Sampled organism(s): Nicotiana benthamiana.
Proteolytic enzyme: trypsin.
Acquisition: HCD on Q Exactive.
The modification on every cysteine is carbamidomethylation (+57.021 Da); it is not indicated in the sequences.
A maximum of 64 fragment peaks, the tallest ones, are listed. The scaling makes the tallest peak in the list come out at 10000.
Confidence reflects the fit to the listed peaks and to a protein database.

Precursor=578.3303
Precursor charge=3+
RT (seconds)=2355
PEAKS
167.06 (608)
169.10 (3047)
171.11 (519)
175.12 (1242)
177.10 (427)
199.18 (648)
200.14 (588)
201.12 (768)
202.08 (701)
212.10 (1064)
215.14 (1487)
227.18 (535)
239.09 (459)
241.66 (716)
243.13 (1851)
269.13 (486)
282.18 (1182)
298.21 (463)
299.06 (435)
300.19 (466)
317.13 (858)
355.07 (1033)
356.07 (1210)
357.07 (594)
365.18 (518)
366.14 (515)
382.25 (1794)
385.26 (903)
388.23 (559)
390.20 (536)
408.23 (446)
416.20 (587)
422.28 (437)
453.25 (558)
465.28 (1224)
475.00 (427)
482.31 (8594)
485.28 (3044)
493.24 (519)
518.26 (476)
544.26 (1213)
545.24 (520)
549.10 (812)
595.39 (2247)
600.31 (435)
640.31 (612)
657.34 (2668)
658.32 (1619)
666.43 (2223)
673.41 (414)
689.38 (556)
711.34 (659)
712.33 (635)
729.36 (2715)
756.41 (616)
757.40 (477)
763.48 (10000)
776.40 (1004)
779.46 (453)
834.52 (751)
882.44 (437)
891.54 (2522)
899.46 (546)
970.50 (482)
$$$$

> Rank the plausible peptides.
IEFAGPNIGAPALPPIR (99%)

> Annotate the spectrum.
internal-AP 169.10
internal-IG 171.11
y1+ 175.12
internal-PN 212.10
a2+ 215.14
y4++ 241.66
b2+ 243.13
internal-GPN 269.13
internal-PAL 282.18
y7++ 382.25
y3+ 385.26
b3+ 390.20
internal-PNIGA 453.25
y4-NH3+ 465.28
y4+ 482.31
b5+ 518.26
y5+ 595.39
y6+ 666.43
b7-H2O+ 711.34
b7-NH3+ 712.33
b7+ 729.36
y7+ 763.48
y8+ 834.52
b9-NH3+ 882.44
y9+ 891.54
b9+ 899.46
b10+ 970.50

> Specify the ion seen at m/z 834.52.
The ion observed at m/z 834.52 is y8+. It represents the last 8 residues (APALPPIR), charge 1+.

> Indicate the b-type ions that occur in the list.
b2, b3, b5, b7, b9 and b10.

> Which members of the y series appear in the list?
y1, y3, y4, y5, y6, y7, y8 and y9.

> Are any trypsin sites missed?
No missed cleavages.